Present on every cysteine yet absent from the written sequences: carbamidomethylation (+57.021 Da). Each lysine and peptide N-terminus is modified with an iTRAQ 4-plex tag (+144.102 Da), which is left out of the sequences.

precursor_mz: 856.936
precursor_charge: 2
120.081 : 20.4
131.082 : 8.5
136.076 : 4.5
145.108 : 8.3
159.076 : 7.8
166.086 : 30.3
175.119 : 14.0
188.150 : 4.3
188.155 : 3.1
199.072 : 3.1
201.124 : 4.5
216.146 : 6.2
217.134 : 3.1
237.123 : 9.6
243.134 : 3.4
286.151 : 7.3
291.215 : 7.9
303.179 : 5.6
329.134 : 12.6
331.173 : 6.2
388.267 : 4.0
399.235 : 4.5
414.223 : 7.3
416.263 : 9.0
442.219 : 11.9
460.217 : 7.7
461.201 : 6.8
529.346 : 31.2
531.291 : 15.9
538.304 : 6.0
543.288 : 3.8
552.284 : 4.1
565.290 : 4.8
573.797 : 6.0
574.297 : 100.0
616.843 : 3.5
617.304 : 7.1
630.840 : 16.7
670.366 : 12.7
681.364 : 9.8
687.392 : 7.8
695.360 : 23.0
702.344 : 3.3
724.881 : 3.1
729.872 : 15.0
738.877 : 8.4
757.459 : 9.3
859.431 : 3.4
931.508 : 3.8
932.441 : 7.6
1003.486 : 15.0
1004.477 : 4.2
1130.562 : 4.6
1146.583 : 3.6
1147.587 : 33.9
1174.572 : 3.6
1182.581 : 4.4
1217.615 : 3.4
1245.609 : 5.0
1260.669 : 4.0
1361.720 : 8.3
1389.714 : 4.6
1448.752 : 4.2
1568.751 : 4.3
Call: ASLDRPFTDLESAF
Assignment confidence: 99%
Share of listed intensity explained: 63%
Cleavages seen: 11 of 13
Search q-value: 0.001
Organism: Mus musculus
Observed mass: 1711.857 Da
Cleavage: one end was not made by the enzyme
Fragment ions: 166.09 y1, 237.12 y2, 1182.58 y10, 216.15 b1, 303.18 b2, 416.26 b3, 531.29 b4, 687.39 b5, 931.51 b7, 1147.59 b9, 574.30 b9^2, 1260.67 b10, 630.84 b10^2, 1389.71 b11, 695.36 b11^2, 738.88 b12^2, 670.37 b5-NH3, 1130.56 b9-NH3, 565.29 b9-H2O^2, 729.87 b12-H2O^2, 188.15 a1, 388.27 a3, 1361.72 a11, 131.08 int SA-CO, 159.08 int SA, 201.12 int SL, 243.13 int LE, 461.20 int PFTD, 120.08 Imm-F, 145.11 intact tag

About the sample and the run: In terms of species, the sample is from Mus musculus. Sample conditions: material: sperm; itraq mix: Cmtm4 knockout and wild type. The enzyme used for digestion was trypsin. Source instrument: Q Exactive.